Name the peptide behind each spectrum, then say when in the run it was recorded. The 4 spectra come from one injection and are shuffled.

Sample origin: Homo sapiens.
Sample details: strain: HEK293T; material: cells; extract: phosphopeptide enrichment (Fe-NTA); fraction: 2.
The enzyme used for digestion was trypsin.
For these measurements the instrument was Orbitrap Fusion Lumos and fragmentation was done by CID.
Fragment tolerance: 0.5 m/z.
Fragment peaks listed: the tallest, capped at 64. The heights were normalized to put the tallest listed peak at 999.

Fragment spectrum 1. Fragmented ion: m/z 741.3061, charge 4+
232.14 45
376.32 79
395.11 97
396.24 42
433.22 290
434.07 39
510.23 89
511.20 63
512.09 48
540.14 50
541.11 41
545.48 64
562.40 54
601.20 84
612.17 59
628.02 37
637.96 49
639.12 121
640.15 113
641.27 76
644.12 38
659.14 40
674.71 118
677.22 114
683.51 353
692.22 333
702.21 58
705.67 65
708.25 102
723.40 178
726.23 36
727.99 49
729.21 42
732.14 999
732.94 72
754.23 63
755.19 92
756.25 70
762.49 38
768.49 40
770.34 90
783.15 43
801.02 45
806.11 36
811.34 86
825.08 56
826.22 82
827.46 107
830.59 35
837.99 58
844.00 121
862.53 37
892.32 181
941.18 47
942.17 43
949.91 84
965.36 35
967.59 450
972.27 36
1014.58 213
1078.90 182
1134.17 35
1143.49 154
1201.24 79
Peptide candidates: {"[TMT6plex]-LPALS[Phospho]HS[Phospho]EGEEDEDEEEDEGK[TMT6plex]": "99%"}
Peak assignments:
376.32,y1
433.22,y2
434.07,y2 iso1
562.40,y3
677.22,y4
692.22,y16-H3PO4+++
770.34,b11++
830.59,b6-H3PO4
892.32,b13++
949.91,b14++
965.36,b15-H3PO4++
1014.58,b15++
1078.90,b16++
1143.49,b17++
1201.24,b18++
Eluted at 59.4 min

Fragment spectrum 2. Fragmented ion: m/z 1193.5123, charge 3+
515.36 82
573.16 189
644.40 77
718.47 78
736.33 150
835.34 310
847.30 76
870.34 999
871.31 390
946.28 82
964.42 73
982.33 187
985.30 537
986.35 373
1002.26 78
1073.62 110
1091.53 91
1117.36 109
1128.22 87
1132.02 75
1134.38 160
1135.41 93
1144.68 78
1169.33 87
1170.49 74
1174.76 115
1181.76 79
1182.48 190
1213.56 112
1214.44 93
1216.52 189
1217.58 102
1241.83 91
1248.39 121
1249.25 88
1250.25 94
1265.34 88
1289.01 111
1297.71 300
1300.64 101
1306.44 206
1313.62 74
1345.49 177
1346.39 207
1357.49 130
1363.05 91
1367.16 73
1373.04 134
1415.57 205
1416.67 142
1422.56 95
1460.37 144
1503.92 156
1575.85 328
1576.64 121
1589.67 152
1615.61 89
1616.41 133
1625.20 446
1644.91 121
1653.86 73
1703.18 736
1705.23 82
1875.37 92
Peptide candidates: {"[TMT6plex]-DDIYVS[Phospho]DVEDDGDDTSLDSDLDPEELAGVR": "98%"}
Peak assignments:
515.36,y5
573.16,b3
644.40,y6
718.47,b4-H2O
736.33,b4
835.34,b5
870.34,y8
871.31,y8 iso1
982.33,b15++
985.30,y9
986.35,y9 iso1
1002.26,b6
1073.62,b17-H2O++
1117.36,b7 or y21++
1134.38,b19-H3PO4++
1182.48,y22++
1213.56,y11
1214.44,y11 iso1
1216.52,b8
1217.58,b8 iso1
1248.39,b21-H3PO4++
1289.01,y24++
1297.71,b21++
1300.64,y12
1306.44,b22-H3PO4++
1345.49,b9
1373.04,y26-H3PO4++ or y25++
1415.57,y13
1416.67,y13 iso1
1422.56,y26++
1460.37,b10
1503.92,y27++
1575.85,b27-H3PO4++
1615.61,y15
1653.86,b29-H3PO4++
1703.18,b29++
Eluted at 101.7 min

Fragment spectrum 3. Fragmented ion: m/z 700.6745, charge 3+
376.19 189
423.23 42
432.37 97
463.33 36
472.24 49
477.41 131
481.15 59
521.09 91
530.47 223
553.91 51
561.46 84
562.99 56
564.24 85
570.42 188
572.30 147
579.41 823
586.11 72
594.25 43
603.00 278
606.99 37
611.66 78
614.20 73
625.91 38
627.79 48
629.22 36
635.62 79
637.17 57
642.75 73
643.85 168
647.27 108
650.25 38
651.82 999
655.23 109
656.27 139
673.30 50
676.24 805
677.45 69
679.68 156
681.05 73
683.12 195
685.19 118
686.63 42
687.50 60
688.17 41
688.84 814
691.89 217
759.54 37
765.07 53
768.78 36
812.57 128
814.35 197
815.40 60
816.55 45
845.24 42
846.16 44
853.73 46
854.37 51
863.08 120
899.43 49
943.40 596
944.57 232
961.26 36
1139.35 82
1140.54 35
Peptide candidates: {"[TMT6plex]-NDILEEPVDS[Phospho]DSTK[TMT6plex]": "98%"}
Peak assignments:
376.19,y1
432.37,y6-H3PO4++
477.41,y2
521.09,b7++
530.47,y8-H3PO4++ or y7++
561.46,b8-H2O++
564.24,y3
570.42,b8++ or y8-H2O++
572.30,b3
579.41,y8++
627.79,b9++
643.85,y9++
685.19,b4
765.07,y11++
768.78,b11++
812.57,b12++ or y12-H2O++
814.35,b5
815.40,b5 iso1
846.16,y5
863.08,b13++
943.40,b6
944.57,b6 iso1
961.26,y6
1139.35,b8 or y8-H2O
Eluted at 62.9 min

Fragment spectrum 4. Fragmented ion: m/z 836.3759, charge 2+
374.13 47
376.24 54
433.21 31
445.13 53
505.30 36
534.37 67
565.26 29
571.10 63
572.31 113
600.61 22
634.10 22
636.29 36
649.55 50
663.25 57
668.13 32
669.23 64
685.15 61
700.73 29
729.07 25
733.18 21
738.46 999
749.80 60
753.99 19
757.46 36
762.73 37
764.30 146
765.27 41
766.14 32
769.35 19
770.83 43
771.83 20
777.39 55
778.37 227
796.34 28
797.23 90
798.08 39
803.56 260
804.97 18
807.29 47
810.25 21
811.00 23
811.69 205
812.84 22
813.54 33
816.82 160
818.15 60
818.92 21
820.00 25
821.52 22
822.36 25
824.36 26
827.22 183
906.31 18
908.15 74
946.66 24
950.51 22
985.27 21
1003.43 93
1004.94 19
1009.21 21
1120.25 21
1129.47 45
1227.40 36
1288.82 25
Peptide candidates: {"[Acetyl]-MEAAGS[Phospho]PAATETGK[TMT6plex]": "99%"}
Peak assignments:
374.13,b3
376.24,y1
433.21,y2
445.13,b4
534.37,y3
571.10,b6-H3PO4
663.25,y4
668.13,b7-H3PO4
669.23,b6
764.30,y5
765.27,y5 iso1
810.25,b9-H3PO4
827.22,parent-H2O++
908.15,b9
1003.43,y8
1009.21,b10
1129.47,y10-H3PO4
1227.40,y10
Eluted at 35.4 min